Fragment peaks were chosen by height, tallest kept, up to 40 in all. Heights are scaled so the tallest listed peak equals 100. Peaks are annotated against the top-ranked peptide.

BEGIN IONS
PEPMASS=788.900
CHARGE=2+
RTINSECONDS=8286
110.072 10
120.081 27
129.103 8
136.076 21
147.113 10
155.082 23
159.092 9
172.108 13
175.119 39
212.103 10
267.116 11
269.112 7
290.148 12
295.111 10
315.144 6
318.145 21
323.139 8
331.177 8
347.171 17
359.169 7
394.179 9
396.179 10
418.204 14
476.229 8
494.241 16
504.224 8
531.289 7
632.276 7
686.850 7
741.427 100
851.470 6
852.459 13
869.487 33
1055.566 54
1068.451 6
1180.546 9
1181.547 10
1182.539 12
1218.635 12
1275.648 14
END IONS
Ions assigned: 175.119 is y1+; 290.148 is y2+; 418.204 is y3+; 531.289 is y4+; 741.427 is y6+; 869.487 is y7+; 1055.566 is y8+; 1218.635 is y9+; 1275.648 is y10+; 686.850 is y11++; 359.169 is b4+; 851.470 is y7-H2O+; 852.459 is y7-NH3+; 504.224 is b5-H2O+; 331.177 is a4+; 155.082 is internal GP; 212.103 is internal GPG; 315.144 is internal WQ; 318.145 is internal PGY; 120.081 is imm F; 136.076 is imm Y; 159.092 is imm W
Call: FGPGYWQPLIQDR
Confidence: near certain
Modified residues: none
Chemical formula: C75H105N19O19
Monoisotopic mass: 1575.7834 Da
Intensity explained: 71%
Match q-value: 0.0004
Protein's organism: Caenorhabditis elegans
Stretches of unproven order: F1-G2, P8-L9

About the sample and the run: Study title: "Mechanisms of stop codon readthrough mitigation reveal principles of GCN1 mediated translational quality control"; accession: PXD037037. The study's record names Caenorhabditis elegans and Homo sapiens. Enzyme used for proteolysis: trypsin. The instrument was Q Exactive HF, and the fragmentation method was HCD.